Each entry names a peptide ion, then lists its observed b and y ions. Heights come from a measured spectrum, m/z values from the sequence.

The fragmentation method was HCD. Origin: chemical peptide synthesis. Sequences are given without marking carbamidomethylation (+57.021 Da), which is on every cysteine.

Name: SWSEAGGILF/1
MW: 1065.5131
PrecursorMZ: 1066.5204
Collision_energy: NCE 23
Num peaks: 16
274.1186 2 b(2)
279.1703 3 y(2)
361.1506 1 b(3)
392.2544 1 y(3)
449.2758 1 y(4)
490.1932 3 b(4)
506.2973 5 y(5)
561.2303 10 b(5)
577.3344 11 y(6)
618.2518 7 b(6)
675.2733 28 b(7)
706.3770 5 y(7)
788.3574 100 b(8)
793.4091 11 y(8)
901.4414 51 b(9)
979.4883 1 y(9)

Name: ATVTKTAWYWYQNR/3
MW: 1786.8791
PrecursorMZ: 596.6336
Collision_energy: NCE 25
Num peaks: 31
173.0921 20 b(2)
175.1190 2 y(1)
272.1605 1 b(3)
289.1619 8 y(2)
290.6455 9 y(4)++
373.2082 3 b(4)
383.6852 18 y(5)++
417.2205 35 y(3)
430.2372 1 b(8)++
465.2169 7 y(6)++
501.3031 4 b(5)
511.7689 4 b(9)++
558.2565 1 y(7)++
580.2838 100 y(4)
602.3508 2 b(6)
604.8086 3 b(10)++
673.3879 8 b(7)
686.3402 1 b(11)++
708.3464 9 y(10)++
750.3695 4 b(12)++
758.8702 27 y(11)++
766.3631 81 y(5)
808.4044 46 y(12)++
858.9283 6 y(13)++
859.4672 31 b(8)
929.4265 22 y(6)
1022.5306 27 b(9)
1115.5057 6 y(7)
1186.5428 3 y(8)
1208.6099 5 b(10)
1287.5906 5 y(9)

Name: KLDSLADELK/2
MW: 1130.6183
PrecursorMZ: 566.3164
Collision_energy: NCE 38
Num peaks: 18
147.1128 86 y(1)
242.1863 24 b(2)
260.1969 75 y(2)
288.1554 2 y(5)++
357.2133 17 b(3)
389.2395 29 y(3)
444.2453 3 b(4)
504.2664 39 y(4)
557.3293 13 b(5)
575.3035 46 y(5)
628.3665 14 b(6)
688.3876 16 y(6)
743.3934 40 b(7)
775.4196 46 y(7)
872.4360 30 b(8)
890.4465 100 y(8)
985.5201 7 b(9)
1003.5306 65 y(9)

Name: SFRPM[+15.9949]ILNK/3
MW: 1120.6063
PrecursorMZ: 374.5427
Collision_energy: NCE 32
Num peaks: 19
147.1128 100 y(1)
196.1080 28 b(3)++
235.1077 16 b(2)
244.6344 8 b(4)++
261.1557 91 y(2)
317.6833 5 y(5)++
318.1521 15 b(5)++
366.2097 14 y(6)++
374.2398 71 y(3)
391.2088 66 b(3)
444.2602 52 y(7)++
487.3239 15 y(4)
488.2577 5 b(8)++
488.2616 5 b(4)
517.7944 33 y(8)++
634.3593 18 y(5)
635.2970 26 b(5)
731.4120 12 y(6)
748.3810 14 b(6)

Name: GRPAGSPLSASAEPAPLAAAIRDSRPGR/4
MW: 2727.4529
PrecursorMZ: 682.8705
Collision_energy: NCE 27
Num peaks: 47
175.1190 1 y(1)
214.1299 2 b(2)
263.6403 1 b(6)++
286.6668 11 y(5)++
312.1666 8 b(7)++
329.1932 1 y(3)
368.7086 4 b(8)++
412.2247 8 b(9)++
439.2412 6 b(5)
447.7432 8 b(10)++
460.6004 6 y(13)+++
484.2794 1 y(14)+++
491.2592 11 b(11)++
516.6304 28 y(15)+++
526.2732 6 b(6)
526.7778 7 b(12)++
559.6445 2 y(16)+++
572.3263 2 y(5)
583.3236 2 y(17)+++
585.3286 1 y(11)++
591.2991 15 b(13)++
612.3342 4 y(18)+++
623.3260 1 b(7)
636.0133 2 y(19)+++
639.8255 1 b(14)++
641.8705 1 y(12)++
665.0240 2 y(20)+++
675.3441 1 b(15)++
681.3762 1 b(22)+++
690.3969 14 y(13)++
725.9155 4 y(14)++
735.0696 1 y(22)+++
736.4100 8 b(8)
774.4419 100 y(15)++
823.4421 5 b(9)
838.9632 17 y(16)++
874.4818 12 y(17)++
894.4792 6 b(10)
917.9977 11 y(18)++
953.5163 3 y(19)++
981.5112 3 b(11)
997.0323 4 y(20)++
1052.5483 4 b(12)
1053.5743 2 y(21)++
1079.0742 2 b(23)++
1181.5909 6 b(13)
1349.6808 1 b(15)

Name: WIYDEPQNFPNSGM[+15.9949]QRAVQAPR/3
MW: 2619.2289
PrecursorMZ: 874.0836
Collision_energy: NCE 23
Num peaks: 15
175.1190 2 y(1)
272.1717 48 y(2)
300.1707 27 b(2)
463.2340 6 b(3)
578.2609 6 b(4)
707.3035 18 b(5)
714.3622 43 y(13)++
787.8964 15 y(14)++
844.9179 10 y(15)++
908.9472 3 y(16)++
957.4736 100 y(17)++
1021.9949 12 y(18)++
1079.5083 18 y(19)++
1161.0400 51 y(20)++
1217.5820 2 y(21)++

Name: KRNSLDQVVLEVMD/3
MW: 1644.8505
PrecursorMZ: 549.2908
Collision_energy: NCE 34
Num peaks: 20
134.0448 51 y(1)
265.0853 51 y(2)
285.2033 1 b(2)
357.6983 2 b(6)++
364.1537 2 y(3)
399.2463 1 b(3)
421.7276 8 b(7)++
471.2618 45 b(8)++
493.1963 1 y(4)
520.7960 62 b(9)++
577.3380 40 b(10)++
599.3624 4 b(5)
641.8593 100 b(11)++
691.3936 23 b(12)++
714.3893 7 b(6)
842.4479 4 b(7)
941.5163 10 b(8)
1040.5847 8 b(9)
1153.6688 2 b(10)
1282.7114 4 b(11)

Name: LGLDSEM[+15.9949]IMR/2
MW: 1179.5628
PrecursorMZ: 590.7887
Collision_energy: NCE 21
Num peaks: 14
171.1128 7 b(2)
175.1190 25 y(1)
284.1969 28 b(3)
306.1594 11 y(2)
399.2238 36 b(4)
505.7359 47 y(8)++
534.2466 31 y(9)++
566.2789 11 y(4)
615.2985 8 b(6)
695.3215 27 y(5)
782.3535 56 y(6)
897.3805 100 y(7)
1010.4645 23 y(8)
1067.4860 45 y(9)

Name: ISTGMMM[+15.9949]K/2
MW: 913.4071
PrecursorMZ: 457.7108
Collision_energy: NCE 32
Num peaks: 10
147.1128 32 y(1)
201.1234 52 b(2)
278.6182 1 y(4)++
294.1482 57 y(2)
357.6528 5 y(6)++
425.1887 46 y(3)
556.2292 21 y(4)
613.2506 62 y(5)
714.2983 69 y(6)
801.3303 100 y(7)

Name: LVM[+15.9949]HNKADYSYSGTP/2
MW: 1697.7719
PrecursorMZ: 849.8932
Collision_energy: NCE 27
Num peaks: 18
116.0706 12 y(1)
213.1598 4 b(2)
217.1183 7 y(2)
360.1952 3 b(3)
497.2541 2 b(4)
588.2793 3 b(10)++
611.2970 8 b(5)
669.8110 10 b(11)++
670.2993 10 y(12)++
713.3270 15 b(12)++
741.8377 23 b(13)++
792.3616 100 b(14)++
925.4560 8 b(8)
1088.4895 11 y(10)
1088.5193 11 b(9)
1338.6147 4 b(11)
1339.5913 3 y(12)
1482.6682 3 b(13)